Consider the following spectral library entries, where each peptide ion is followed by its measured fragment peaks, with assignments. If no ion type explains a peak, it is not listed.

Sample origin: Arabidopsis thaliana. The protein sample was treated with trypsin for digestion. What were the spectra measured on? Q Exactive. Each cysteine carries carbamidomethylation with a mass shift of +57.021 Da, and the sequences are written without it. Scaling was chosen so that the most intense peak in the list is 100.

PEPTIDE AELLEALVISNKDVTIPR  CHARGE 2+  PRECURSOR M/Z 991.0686
173.092	11	a2+
175.119	16	y1+
199.181	5	int(LL-CO)
201.087	69	b2+
227.175	6	int(LL)
243.134	22	int(EL)
255.145	4	y2-NH3+
272.173	33	y2+
314.171	100	b3+
399.263	5	a4+
427.256	29	b4+
486.309	5	y4+
556.300	10	b5+
585.374	57	y5+
599.345	5	a6+
627.335	32	b6+
700.400	14	y6+
740.421	13	b7+
828.493	8	y7+
942.543	16	y8+
1029.573	75	y9+
1142.657	95	y10+
1241.726	78	y11+
1354.811	43	y12+
1425.845	42	y13+
1554.891	35	y14+
1667.966	8	y15+
Chance of being right: 0.99